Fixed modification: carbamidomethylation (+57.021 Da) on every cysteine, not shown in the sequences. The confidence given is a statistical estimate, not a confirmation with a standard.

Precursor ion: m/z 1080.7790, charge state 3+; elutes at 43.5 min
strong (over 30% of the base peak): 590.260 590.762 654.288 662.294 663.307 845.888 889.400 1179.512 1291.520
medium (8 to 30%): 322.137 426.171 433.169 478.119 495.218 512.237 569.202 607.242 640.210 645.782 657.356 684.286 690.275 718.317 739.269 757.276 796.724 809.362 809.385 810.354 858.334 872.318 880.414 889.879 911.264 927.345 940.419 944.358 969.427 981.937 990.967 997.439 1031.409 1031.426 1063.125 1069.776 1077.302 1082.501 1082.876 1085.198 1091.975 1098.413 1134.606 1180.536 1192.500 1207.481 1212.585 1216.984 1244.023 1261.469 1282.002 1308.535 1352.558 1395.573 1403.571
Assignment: TDSFSSMTSDSDTTSPTGQQPSDAFPEDSSK
Conf.: very likely
PTMs: none | Molecular formula: C131H198N34O60S | Calculated mass: 3239.3208 Da | Precursor error: -1.7 ppm | Matched intensity: 49% | Bond coverage: 13 of 30 | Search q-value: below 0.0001 | Protein: Rho GTPase-activating protein 25 (ARHGAP25, P42331) | Protein positions: 393-423 | Order taken from the database: T1-F4, M7-T8, D10-D12, P16-G18, P21-D23, P26-K31
Peak assignments: 322.137 is int SFS, 433.169 is b4-H2O, 590.260 is y11^2+, 590.762 is y11^2+ 13C, 607.242 is b6-H2O, 645.782 is y12-NH3^2+, 654.288 is y12^2+, 662.294 is y6, 718.317 is y13^2+, 809.362 is y7, 845.888 is y16^2+, 880.414 is y8, 889.400 is y17^2+, 944.358 is b9, 981.937 is y19-NH3^2+, 1179.512 is y11, 1192.500 is y23^2+, 1261.469 is b12, 1308.535 is y25^2+, 1395.573 is y27^2+

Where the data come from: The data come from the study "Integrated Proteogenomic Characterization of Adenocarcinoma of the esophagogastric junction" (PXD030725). Material from Homo sapiens was analysed. Proteolytic enzyme: trypsin. The mass spectrometer was autoflex.